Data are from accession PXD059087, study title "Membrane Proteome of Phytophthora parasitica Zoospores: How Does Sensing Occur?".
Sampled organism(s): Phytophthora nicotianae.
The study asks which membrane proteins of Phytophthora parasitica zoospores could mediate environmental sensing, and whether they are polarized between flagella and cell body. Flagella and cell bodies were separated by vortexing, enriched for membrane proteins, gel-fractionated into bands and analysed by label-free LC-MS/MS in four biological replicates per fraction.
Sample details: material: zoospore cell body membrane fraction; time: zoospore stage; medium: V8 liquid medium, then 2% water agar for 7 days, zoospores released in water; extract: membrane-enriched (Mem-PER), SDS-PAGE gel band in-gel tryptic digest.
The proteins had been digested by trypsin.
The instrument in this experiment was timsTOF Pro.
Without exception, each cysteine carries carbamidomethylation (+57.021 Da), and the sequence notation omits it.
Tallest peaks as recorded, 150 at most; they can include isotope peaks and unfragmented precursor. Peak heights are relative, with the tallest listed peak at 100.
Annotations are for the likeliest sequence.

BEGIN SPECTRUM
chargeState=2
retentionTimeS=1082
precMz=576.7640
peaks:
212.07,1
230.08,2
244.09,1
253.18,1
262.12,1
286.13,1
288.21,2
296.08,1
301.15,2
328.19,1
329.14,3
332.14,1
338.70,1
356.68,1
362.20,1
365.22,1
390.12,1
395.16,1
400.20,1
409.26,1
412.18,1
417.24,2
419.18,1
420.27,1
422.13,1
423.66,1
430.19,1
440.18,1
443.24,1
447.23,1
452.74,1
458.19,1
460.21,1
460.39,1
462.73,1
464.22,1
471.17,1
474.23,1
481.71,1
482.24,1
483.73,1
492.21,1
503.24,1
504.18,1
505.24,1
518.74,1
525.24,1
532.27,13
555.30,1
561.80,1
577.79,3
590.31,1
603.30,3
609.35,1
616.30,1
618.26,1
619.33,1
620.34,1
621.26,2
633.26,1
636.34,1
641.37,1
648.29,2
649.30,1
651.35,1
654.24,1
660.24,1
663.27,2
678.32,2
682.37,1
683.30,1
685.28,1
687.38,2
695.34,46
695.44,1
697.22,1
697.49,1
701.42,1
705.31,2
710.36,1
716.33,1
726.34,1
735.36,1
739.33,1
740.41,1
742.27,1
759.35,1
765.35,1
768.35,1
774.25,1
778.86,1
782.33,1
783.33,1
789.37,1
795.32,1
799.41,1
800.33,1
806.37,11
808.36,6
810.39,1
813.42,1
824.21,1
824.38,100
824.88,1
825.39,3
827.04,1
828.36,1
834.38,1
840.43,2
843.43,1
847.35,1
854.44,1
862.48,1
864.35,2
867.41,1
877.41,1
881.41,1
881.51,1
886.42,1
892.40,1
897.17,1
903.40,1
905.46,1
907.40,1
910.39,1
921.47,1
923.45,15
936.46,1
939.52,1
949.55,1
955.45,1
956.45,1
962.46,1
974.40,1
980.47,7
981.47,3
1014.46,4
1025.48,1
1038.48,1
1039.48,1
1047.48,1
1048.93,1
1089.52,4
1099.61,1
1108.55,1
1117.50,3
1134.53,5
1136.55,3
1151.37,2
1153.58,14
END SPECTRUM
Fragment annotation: 288.21 [y2 +IR], 417.24 [y3 +E], 532.27 [y4 +D], 695.34 [y5 +Y], 824.38 [y6 +E], 923.45 [y7 +V], 980.47 [y8 +G], 230.08 [b3 +DGG], 329.14 [b4 +V], 458.19 [b5 +E], 621.26 [b6 +Y], 678.32 [y5-NH3], 806.37 [y6-H2O], 962.46 [y8-H2O], 212.07 [b3-H2O], 440.18 [b5-H2O], 430.19 [a5], 825.39 [y6 iso1], 981.47 [y8 iso1]
Proposed sequence: DGGVEYDEIR 99%
Elemental formula: C48H73N13O20
Intensity explained: 60%
Cleavages seen: 7 of 9
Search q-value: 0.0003